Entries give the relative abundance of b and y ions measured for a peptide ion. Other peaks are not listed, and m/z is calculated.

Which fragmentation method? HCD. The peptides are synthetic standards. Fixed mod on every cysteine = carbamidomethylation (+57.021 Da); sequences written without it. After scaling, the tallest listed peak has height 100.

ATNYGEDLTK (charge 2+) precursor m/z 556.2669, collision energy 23
147.113 (6.3) (y1)
173.092 (34.8) (b2)
248.160 (7.6) (y2)
287.135 (19.7) (b3)
361.245 (3.7) (y3)
413.203 (3.5) (y7++)
450.198 (10.3) (b4)
470.225 (25.2) (y8++)
476.271 (7.7) (y4)
520.748 (20.0) (y9++)
605.314 (9.0) (y5)
662.336 (100.0) (y6)
825.399 (59.1) (y7)
864.373 (1.9) (b8)
939.442 (89.5) (y8)
965.421 (1.4) (b9)
1040.490 (2.2) (y9)

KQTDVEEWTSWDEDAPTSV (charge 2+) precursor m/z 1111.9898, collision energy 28
205.118 (5.0) (y2)
257.161 (1.8) (b2)
306.166 (4.2) (y3)
403.219 (100.0) (y4)
473.235 (2.2) (b4)
474.256 (11.9) (y5)
572.304 (7.9) (b5)
589.283 (1.3) (y6)
701.346 (7.7) (b6)
718.325 (1.8) (y7)
753.331 (1.2) (b12++)
817.852 (1.4) (b13++)
830.389 (14.9) (b7)
833.352 (3.5) (y8)
875.366 (4.7) (b14++)
910.884 (4.6) (b15++)
1016.468 (14.6) (b8)
1019.432 (3.4) (y9)
1106.464 (2.2) (y10)
1117.516 (12.6) (b9)
1204.548 (6.6) (b10)
1207.511 (2.8) (y11)
1390.627 (3.8) (b11)
1393.591 (2.4) (y12)
1505.654 (1.4) (b12)

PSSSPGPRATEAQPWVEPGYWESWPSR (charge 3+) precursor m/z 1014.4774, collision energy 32
175.119 (6.0) (y1)
185.092 (7.9) (b2)
262.151 (1.7) (y2)
272.124 (3.7) (b3)
359.156 (7.0) (b4)
359.204 (30.1) (y3)
381.182 (2.1) (y6++)
534.259 (3.9) (b11++)
545.283 (9.0) (y4)
569.778 (6.2) (b12++)
632.315 (21.5) (y5)
632.791 (26.9) (y10++)
633.807 (37.4) (b13++)
682.334 (21.6) (b14++)
697.312 (1.5) (y11++)
761.358 (30.9) (y6)
766.384 (3.6) (b8)
775.373 (9.7) (b15++)
824.908 (7.6) (b16++)
888.412 (5.5) (y14++)
889.429 (10.0) (b17++)
938.469 (2.4) (b10)
947.437 (16.0) (y7)
1067.512 (7.7) (b11)
1110.500 (6.7) (y8)
1138.549 (15.2) (b12)
1167.522 (11.8) (y9)
1264.575 (93.4) (y10)
1266.607 (100.0) (b13)
1393.617 (31.7) (y11)
1492.686 (18.6) (y12)
1549.739 (3.1) (b15)
1648.808 (3.3) (b16)
1678.765 (2.4) (y13)
1775.818 (6.3) (y14)
1777.850 (10.4) (b17)

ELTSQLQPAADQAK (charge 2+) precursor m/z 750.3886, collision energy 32
147.113 (1.8) (y1)
218.150 (3.0) (y2)
243.134 (11.7) (b2)
344.182 (4.9) (b3)
346.208 (8.7) (y3)
350.685 (0.5) (y7++)
431.214 (1.2) (b4)
461.235 (9.0) (y4)
532.273 (9.0) (y5)
559.272 (4.0) (b5)
603.310 (5.0) (y6)
672.356 (3.8) (b6)
700.362 (100.0) (y7)
800.415 (0.4) (b7)
828.421 (9.5) (y8)
941.505 (22.9) (y9)
1069.564 (4.4) (y10)
1156.596 (10.5) (y11)
1257.643 (6.5) (y12)

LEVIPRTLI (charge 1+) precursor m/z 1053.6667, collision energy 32
243.134 (28.0) (b2)
342.202 (36.5) (b3)
455.286 (5.7) (b4)
599.388 (42.3) (y5)
708.440 (17.8) (b6)
712.472 (8.4) (y6)
809.488 (8.0) (b7)
811.540 (85.2) (y7)
922.572 (14.6) (b8)
940.583 (100.0) (y8)

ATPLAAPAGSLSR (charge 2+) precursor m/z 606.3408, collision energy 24
173.092 (2.2) (b2)
175.119 (0.3) (y1)
262.151 (0.2) (y2)
270.145 (1.1) (b3)
344.193 (0.5) (y7++)
375.235 (0.1) (y3)
379.711 (0.3) (y8++)
383.229 (2.5) (b4)
454.266 (4.8) (b5)
462.267 (0.1) (y4)
471.772 (0.4) (y10++)
519.289 (0.8) (y5)
520.298 (100.0) (y11++)
525.303 (6.8) (b6)
570.822 (1.5) (y12++)
590.326 (0.5) (y6)
687.378 (30.7) (y7)
693.393 (0.2) (b8)
758.416 (12.8) (y8)
829.453 (14.9) (y9)
942.537 (2.1) (y10)
950.531 (0.1) (b11)
1039.589 (4.2) (y11)

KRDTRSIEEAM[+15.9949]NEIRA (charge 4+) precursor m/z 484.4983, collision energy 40
246.156 (30.6) (y2)
285.203 (4.0) (b2)
329.193 (2.0) (b5++)
329.517 (1.4) (b8+++)
359.240 (71.4) (y3)
372.532 (3.4) (b9+++)
372.709 (4.4) (b6++)
400.230 (33.5) (b3)
429.251 (5.9) (b7++)
488.283 (20.0) (y4)
493.773 (46.0) (b8++)
558.294 (100.0) (b9++)
593.812 (59.2) (b10++)
602.326 (38.1) (y5)
667.330 (5.6) (b11++)
724.352 (3.4) (b12++)
749.361 (2.2) (y6)

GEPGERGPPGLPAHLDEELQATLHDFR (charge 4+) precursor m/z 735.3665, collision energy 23
175.119 (8.4) (y1)
187.071 (49.8) (b2)
284.124 (3.8) (b3)
287.640 (6.9) (y4++)
322.187 (89.6) (y2)
344.182 (4.1) (y5++)
390.685 (3.6) (b8++)
394.706 (8.5) (y6++)
430.225 (11.6) (y7++)
437.214 (6.5) (y3)
494.254 (6.9) (y8++)
524.265 (42.6) (b11++)
550.796 (7.6) (y9++)
572.791 (4.1) (b12++)
574.273 (28.1) (y4)
575.285 (16.1) (y14+++)
608.309 (8.5) (b13++)
615.317 (5.2) (y10++)
626.289 (5.3) (b6)
631.315 (100.0) (y16+++)
651.322 (6.6) (b19+++)
676.839 (21.6) (b14++)
679.839 (6.9) (y11++)
687.357 (19.0) (y5)
694.008 (11.7) (b20+++)
720.367 (12.0) (y19+++)
733.381 (15.0) (b15++)
737.352 (16.7) (y12++)
751.370 (7.0) (b22+++)
788.405 (11.8) (y6)
793.894 (18.9) (y13++)
834.751 (8.4) (b24+++)
859.442 (17.7) (y7)
862.424 (12.8) (y14++)
866.773 (8.6) (y23+++)
873.093 (47.1) (b25+++)
918.132 (79.2) (y25+++)
919.937 (14.3) (b18++)
946.469 (42.0) (y16++)
976.479 (15.8) (b19++)
1047.522 (20.6) (b11)

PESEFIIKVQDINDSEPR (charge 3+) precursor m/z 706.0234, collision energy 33
175.119 (10.3) (y1)
227.103 (87.5) (b2)
272.172 (100.0) (y2)
314.135 (30.1) (b3)
401.214 (3.4) (y3)
443.177 (24.4) (b4)
488.246 (49.8) (y4)
522.292 (4.2) (b9++)
537.247 (1.3) (y9++)
590.246 (24.8) (b5)
603.273 (14.8) (y5)
643.835 (5.9) (b11++)
650.828 (29.0) (y11++)
703.330 (23.4) (b6)
707.370 (18.2) (y12++)
717.316 (40.9) (y6)
763.912 (6.9) (y13++)
814.912 (1.2) (b14++)
816.414 (11.1) (b7)
830.400 (33.3) (y7)
837.446 (11.4) (y14++)
901.968 (4.6) (y15++)
944.509 (2.7) (b8)
945.427 (48.8) (y8)
1010.005 (11.2) (y17++)
1043.577 (2.0) (b9)
1073.486 (43.0) (y9)
1172.554 (45.3) (y10)
1286.663 (1.8) (b11)
1300.649 (29.9) (y11)
1413.733 (12.9) (y12)

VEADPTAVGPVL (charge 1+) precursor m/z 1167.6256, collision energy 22
328.223 (1.0) (y3)
385.245 (1.8) (y4)
415.182 (0.6) (b4)
484.313 (4.8) (y5)
555.350 (3.9) (y6)
613.283 (1.8) (b6)
684.320 (23.6) (b7)
753.451 (15.0) (y8)
783.388 (100.0) (b8)
840.410 (26.0) (b9)
868.477 (2.9) (y9)
937.463 (1.1) (b10)
939.515 (2.7) (y10)
1036.531 (14.6) (b11)
1068.557 (0.2) (y11)

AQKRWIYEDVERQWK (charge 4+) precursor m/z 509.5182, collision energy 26
147.113 (25.1) (y1)
200.103 (14.3) (b2)
242.653 (3.7) (b4++)
309.180 (5.5) (y4++)
333.192 (2.1) (y2)
335.693 (3.1) (b5++)
392.235 (8.8) (b6++)
418.203 (3.8) (y9+++)
423.235 (49.6) (y6++)
473.767 (6.4) (b7++)
480.749 (9.1) (y7++)
545.270 (11.3) (y8++)
568.294 (9.4) (b13+++)
569.958 (15.8) (y12+++)
595.801 (38.1) (b9++)
612.657 (100.0) (y13+++)
626.801 (40.8) (y9++)
630.320 (7.8) (b14+++)
645.336 (5.9) (b10++)
655.343 (14.9) (y14+++)
670.378 (40.3) (b5)
683.344 (4.4) (y10++)
851.937 (5.2) (b13++)

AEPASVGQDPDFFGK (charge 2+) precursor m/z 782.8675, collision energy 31
147.113 (12.8) (y1)
201.087 (11.1) (b2)
204.134 (20.0) (y2)
298.140 (8.9) (b3)
351.203 (9.4) (y3)
498.271 (14.9) (y4)
555.277 (5.6) (b6)
682.828 (100.0) (y13++)
710.351 (41.1) (y6)
825.378 (15.3) (y7)
953.436 (8.2) (y8)
1010.458 (50.9) (y9)
1109.526 (16.2) (y10)
1196.558 (28.2) (y11)
1267.595 (14.1) (y12)
1364.648 (9.5) (y13)

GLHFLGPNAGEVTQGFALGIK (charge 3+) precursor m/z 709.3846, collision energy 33
147.113 (65.0) (y1)
171.113 (51.9) (b2)
260.197 (22.5) (y2)
308.172 (26.3) (b3)
317.218 (32.1) (y3)
418.724 (12.3) (b8++)
430.302 (26.5) (y4)
455.240 (35.9) (b4)
482.754 (18.2) (b10++)
501.340 (22.3) (y5)
547.275 (23.2) (b11++)
568.324 (31.1) (b5)
610.338 (15.7) (y12++)
625.346 (31.2) (b6)
705.429 (79.5) (y7)
711.362 (12.4) (b14++)
833.488 (29.7) (y8)
836.441 (24.0) (b8)
836.457 (24.0) (y17++)
907.478 (35.4) (b9)
933.979 (22.3) (b19++)
934.536 (100.0) (y9)
964.500 (28.3) (b10)
1033.604 (25.6) (y10)
1093.542 (57.3) (b11)